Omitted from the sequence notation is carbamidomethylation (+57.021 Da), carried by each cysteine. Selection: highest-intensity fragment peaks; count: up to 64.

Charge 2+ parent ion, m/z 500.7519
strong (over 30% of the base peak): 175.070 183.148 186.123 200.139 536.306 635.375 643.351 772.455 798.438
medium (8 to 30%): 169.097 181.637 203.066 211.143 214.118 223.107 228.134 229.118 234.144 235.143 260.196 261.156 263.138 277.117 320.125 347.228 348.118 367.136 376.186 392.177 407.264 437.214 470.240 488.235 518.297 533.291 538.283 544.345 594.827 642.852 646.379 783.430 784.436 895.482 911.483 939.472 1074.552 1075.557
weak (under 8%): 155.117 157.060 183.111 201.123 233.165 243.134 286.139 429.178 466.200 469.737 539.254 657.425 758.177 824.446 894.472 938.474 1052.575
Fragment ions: 260.196 = y2 | 407.264 = y3 | 536.306 = y4 | 635.375 = y5 | 798.438 = y6 | 203.066 = b2 | 518.297 = y4-H2O | 348.118 = b3-H2O | 175.070 = a2 | 376.186 = int. VEF | 392.177 = int. YVE
Putative peptide: DSYVEFIK
ID confidence: near certain, 99%
Chemical formula: C47H69N9O15; Calculated mass: 999.4913 Da; Mass error: -2.1 ppm; Intensity explained: 30%; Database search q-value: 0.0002; From protein: Aminopeptidase Y (APE3, P37302); Position in protein: 285-292; Observed mass: 999.489 Da; Cleavage: one end was not made by the enzyme

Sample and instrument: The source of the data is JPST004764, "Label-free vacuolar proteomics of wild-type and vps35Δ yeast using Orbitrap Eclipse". Organism of origin: Saccharomyces cerevisiae. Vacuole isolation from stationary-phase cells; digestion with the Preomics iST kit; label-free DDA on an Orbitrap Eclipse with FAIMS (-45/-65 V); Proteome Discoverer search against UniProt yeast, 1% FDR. Sample details: strain: BY4741; material: isolated vacuoles; genotype: wild type; time: stationary phase. The digest was prepared with trypsin. Note that the data were acquired on Orbitrap Eclipse with HCD fragmentation.